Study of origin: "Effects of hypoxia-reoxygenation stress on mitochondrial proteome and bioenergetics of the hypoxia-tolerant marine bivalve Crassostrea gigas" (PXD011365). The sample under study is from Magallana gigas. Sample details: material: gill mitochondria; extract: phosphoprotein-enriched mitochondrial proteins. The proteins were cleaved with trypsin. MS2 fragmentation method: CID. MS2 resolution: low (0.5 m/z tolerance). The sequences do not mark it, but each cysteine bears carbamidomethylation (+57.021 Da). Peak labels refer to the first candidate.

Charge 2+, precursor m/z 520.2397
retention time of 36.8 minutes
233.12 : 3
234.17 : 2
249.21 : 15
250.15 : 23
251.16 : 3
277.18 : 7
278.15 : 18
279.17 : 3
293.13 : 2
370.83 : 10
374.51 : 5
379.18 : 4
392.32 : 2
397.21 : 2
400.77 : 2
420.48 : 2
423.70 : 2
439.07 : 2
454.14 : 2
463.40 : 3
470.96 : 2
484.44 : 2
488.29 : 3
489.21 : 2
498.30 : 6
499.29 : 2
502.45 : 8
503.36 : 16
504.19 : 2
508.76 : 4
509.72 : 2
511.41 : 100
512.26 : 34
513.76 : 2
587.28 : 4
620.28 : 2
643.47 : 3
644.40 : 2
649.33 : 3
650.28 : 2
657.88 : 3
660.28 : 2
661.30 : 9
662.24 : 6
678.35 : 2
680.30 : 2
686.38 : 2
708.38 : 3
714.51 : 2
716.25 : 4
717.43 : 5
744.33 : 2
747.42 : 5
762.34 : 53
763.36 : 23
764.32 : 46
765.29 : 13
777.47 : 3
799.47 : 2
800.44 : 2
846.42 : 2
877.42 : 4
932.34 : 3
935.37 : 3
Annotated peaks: precursor-H2O++ at 511.41, y6 at 762.34, y6 13C at 763.36, a2 at 250.15, b2 at 278.15, y5 at 661.30, y4 at 498.30, y3 at 397.21, y4 13C at 499.29
Peptide: NYTYTYSK
Certainty: very high
Modified residues: none; Chemical formula: C48H66N10O16; Cleavages seen: 4 of 7; Measured neutral mass: 1038.465 Da; Order taken from the database: N1-Y2, Y6-K8